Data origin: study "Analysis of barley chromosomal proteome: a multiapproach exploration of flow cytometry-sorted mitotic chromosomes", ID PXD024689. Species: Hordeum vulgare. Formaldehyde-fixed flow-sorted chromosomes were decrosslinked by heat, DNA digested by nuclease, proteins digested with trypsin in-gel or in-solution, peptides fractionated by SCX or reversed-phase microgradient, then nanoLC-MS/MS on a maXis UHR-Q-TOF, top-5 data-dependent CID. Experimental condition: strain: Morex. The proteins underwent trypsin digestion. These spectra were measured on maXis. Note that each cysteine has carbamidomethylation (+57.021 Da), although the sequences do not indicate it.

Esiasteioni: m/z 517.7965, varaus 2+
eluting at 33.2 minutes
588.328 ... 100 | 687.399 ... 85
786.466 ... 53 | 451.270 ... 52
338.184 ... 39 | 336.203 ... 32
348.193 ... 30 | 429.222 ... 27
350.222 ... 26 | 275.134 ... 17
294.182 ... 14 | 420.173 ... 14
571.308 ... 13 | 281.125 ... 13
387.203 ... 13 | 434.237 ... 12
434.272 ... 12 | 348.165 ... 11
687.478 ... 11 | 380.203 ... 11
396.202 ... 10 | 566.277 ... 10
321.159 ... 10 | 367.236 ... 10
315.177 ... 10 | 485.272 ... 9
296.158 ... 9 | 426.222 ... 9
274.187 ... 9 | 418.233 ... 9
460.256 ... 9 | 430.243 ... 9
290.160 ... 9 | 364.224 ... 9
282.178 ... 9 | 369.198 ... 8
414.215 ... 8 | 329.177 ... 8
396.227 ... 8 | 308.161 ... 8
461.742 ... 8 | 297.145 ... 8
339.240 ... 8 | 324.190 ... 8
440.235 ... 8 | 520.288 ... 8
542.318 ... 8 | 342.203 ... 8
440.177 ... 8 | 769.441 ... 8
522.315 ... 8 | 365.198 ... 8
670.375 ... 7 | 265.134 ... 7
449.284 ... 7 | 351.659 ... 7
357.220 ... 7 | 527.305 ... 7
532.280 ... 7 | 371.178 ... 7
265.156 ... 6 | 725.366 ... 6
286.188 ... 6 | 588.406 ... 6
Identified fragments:
y(2)-NH3 321.159
internal VVH 336.203
y(2) 338.184
b(3) 348.193
internal VHL 350.222
internal HLY 414.215
y(3)-NH3 434.237
y(3) 451.270
y(4)-NH3 571.308
y(4) 588.328
y(5)-NH3 670.375
y(5) 687.399
y(6)-NH3 769.441
y(6) 786.466
Suggested sequence: TFVVHLYR (confidence 0.99)
PTMs: none
Intensity explained: 51%
Cleavages seen: 5 of 7
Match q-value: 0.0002
Source protein: Eukaryotic translation initiation factor 3 subunit L (LOC123443248, A0A8I7B532)
Protein positions: 36-43
Species: Hordeum vulgare
Order taken from the database: T1-F2, Y7-R8